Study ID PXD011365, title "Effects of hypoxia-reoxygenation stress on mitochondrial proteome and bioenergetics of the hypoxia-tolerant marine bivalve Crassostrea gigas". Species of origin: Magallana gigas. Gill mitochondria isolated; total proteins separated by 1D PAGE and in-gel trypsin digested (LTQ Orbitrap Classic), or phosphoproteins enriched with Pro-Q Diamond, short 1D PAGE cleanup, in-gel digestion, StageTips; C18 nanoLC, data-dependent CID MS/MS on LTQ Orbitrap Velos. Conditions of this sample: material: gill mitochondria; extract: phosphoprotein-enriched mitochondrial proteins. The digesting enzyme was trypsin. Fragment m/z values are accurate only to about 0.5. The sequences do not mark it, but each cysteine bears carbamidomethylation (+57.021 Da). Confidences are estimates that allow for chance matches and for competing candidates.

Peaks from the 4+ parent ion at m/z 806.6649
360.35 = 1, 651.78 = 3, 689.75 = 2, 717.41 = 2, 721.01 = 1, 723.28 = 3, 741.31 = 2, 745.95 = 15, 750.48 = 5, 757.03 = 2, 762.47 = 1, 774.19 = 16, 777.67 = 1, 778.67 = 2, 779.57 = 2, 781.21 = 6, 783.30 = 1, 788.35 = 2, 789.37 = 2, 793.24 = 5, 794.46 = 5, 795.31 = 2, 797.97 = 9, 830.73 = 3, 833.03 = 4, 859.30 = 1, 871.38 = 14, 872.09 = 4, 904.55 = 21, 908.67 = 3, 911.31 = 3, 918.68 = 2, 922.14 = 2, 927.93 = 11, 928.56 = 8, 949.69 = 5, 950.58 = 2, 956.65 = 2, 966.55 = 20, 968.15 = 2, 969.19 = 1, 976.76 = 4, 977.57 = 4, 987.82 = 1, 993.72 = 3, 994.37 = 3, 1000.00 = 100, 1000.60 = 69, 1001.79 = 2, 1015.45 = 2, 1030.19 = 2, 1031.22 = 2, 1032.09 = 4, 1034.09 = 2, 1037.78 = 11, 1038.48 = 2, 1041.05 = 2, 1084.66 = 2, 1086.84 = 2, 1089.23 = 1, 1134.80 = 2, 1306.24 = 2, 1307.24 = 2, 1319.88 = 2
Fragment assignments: 908.67 y16++, 651.78 y17+++ +H, 723.28 y19+++ +TI, 871.38 y23+++, 904.55 y24+++ +V, 966.55 y26+++ +DA, 1000.00 y27+++ +T, 1037.78 y28+++ +L, 927.93 b17++ or y25+++
Potential peptides: {"ILTDAVDDITTIHDFLAVSESHILEDVNK": "very high"}
Chemical formula: C142H227N35O50 | Precursor error: +0.3 ppm | Backbone bonds with an ion: 8 of 28